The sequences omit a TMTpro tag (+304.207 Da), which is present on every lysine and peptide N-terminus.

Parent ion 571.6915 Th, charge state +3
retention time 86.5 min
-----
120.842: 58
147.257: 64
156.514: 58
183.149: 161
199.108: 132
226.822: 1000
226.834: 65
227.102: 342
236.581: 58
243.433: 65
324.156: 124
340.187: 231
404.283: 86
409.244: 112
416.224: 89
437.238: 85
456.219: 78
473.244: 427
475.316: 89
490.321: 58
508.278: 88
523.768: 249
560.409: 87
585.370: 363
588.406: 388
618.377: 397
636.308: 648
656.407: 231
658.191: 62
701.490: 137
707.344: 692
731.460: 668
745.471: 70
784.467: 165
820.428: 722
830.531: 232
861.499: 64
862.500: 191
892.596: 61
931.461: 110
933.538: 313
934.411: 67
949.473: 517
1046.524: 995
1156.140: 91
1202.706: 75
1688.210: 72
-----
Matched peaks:
b2+: 475.32
a3+: 560.41
y5+: 585.37
b3+: 588.41
y6+: 656.41
b4+: 701.49
y7+: 784.47
b5+: 830.53
Match: LGLIEVQAPILSR - 99%
Calculated mass: 1712.0521 Da
Explained intensity: 15%
Backbone bonds with an ion: 7 of 12
Neutral mass: 1712.053 Da

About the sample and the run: Enzymatic digestion was performed using trypsin. The mass spectrometer used for acquisition was Orbitrap Fusion Lumos.